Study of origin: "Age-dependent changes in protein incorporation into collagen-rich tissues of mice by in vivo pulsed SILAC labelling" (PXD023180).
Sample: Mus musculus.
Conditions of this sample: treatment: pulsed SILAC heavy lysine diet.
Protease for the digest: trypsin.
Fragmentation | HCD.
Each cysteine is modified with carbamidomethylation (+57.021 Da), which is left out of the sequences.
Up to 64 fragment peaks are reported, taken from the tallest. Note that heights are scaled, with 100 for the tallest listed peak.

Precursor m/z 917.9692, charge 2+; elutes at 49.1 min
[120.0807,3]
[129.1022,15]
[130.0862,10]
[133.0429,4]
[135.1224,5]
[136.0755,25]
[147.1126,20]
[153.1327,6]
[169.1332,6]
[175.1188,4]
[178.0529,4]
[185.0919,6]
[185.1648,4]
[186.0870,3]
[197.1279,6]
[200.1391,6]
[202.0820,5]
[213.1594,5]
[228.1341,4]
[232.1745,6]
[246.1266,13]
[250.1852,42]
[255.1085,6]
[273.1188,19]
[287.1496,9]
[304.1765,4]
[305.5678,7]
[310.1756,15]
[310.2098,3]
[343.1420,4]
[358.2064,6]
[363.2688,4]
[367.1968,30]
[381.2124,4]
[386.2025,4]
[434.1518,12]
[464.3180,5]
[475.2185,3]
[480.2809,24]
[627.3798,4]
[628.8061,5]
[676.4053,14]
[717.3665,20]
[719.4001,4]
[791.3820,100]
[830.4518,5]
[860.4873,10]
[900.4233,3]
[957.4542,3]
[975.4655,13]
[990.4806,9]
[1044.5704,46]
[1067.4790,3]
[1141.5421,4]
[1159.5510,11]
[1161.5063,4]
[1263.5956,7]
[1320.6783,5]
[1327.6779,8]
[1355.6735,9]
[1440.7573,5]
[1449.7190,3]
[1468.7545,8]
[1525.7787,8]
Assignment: ASNLENSTYDLYTIPK(+6) - very likely
Modifications: a heavy SILAC label on K16
Elemental formula: C75[13C]6H125N19O29
Mass error: +8.0 ppm
Matched intensity: 21%
Source protein: Coatomer subunit alpha (Copa, Q8CIE6)
Location: 383-398
Taxon: Mus musculus
Stretches of unproven order: A1-N3, N6-L11
Matched peaks: 135.1224 (y1-18), 136.0755 (imm Y), 153.1327 (y1), 232.1745 (y2-18), 250.1852 (y2), 255.1085 (b3-18), 273.1188 (b3), 358.2064 (a4), 363.2688 (y3), 386.2025 (b4), 464.3180 (y4), 627.3798 (y5), 1320.6783 (y11), 1449.7190 (y12)
Apparently also in the isolation window: FRVSWDPSPSPVLGYK (2+), giving 147.1126 (y1), 304.1765 (b2), 310.1756 (y2), 367.1968 (y3), 480.2809 (y4), 676.4053 (y6), 791.3820 (b6), 860.4873 (y8), 975.4655 (b8), 1044.5704 (y10), 1159.5510 (b10), 1355.6735 (b12), 1468.7545 (b13), 1525.7787 (b14)